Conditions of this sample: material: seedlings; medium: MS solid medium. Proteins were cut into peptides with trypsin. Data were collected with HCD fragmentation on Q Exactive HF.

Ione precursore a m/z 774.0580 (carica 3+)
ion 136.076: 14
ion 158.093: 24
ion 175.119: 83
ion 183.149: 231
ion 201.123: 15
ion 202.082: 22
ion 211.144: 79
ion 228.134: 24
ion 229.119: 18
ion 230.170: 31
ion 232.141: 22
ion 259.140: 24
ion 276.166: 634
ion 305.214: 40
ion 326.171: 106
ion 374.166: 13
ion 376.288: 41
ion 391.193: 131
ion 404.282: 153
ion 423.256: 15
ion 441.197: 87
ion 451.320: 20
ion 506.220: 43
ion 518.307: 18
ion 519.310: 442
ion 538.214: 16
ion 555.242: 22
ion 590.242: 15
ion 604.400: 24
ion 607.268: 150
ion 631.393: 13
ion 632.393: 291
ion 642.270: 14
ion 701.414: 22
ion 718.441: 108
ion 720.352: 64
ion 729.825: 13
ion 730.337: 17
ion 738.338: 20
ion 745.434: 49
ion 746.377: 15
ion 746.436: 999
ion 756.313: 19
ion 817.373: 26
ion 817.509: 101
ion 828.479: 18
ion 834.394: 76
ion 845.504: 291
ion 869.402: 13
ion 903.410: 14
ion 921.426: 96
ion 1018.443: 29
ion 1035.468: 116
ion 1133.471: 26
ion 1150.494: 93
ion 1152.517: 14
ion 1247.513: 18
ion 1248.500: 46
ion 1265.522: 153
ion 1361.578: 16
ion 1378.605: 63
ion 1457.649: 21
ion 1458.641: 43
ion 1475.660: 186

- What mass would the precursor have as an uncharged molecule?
  The m/z less the proton mass (1.00728), all multiplied by 3, is 2319.152 Da.

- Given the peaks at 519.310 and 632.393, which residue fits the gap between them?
  The spacing comes out at 113.083. That corresponds to leucine or isoleucine (L/I), residue mass 113.084.

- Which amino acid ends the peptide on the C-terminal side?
  Arginine, R.

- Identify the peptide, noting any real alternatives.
  - (+304.21)-VDLNVPLDDNSNITDDTR | 0.99

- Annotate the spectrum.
  175.119 = y1; 276.166 = y2; 391.193 = y3; 506.220 = y4; 607.268 = y5; 720.352 = y6; 834.394 = y7; 921.426 = y8; 1035.468 = y9; 1150.494 = y10; 1265.522 = y11; 1378.605 = y12; 1475.660 = y13; 738.338 = y13++; 404.282 = b1; 519.310 = b2; 632.393 = b3; 746.436 = b4; 845.504 = b5; 158.093 = y1-NH3; 259.140 = y2-NH3; 374.166 = y3-NH3; 590.242 = y5-NH3; 817.373 = y7-NH3; 903.410 = y8-H2O; 1018.443 = y9-NH3; 1133.471 = y10-NH3; 1247.513 = y11-H2O; 1248.500 = y11-NH3; 1361.578 = y12-NH3; 1457.649 = y13-H2O; 1458.641 = y13-NH3; 729.825 = y13-NH3++; 828.479 = b5-NH3; 376.288 = a1; 604.400 = a3; 718.441 = a4; 817.509 = a5; 183.149 = int(PL-CO); 201.123 = int(DL-CO); 202.082 = int(NS); 211.144 = int(PL); 228.134 = int(LN); 229.119 = int(DL); 326.171 = int(PLD); 441.197 = int(PLDD); 555.242 = int(PLDDN); 642.270 = int(PLDDNS); 305.214 = cleaved tag

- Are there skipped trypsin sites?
  No missed cleavages.

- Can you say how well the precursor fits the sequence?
  Theoretical m/z 774.0578; mass error +0.3 ppm.

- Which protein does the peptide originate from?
  Phosphoglycerate kinase 3, cytosolic (PGK3, Q9SAJ4), residues 24 to 41 (not unique: other genes encoding it, 1).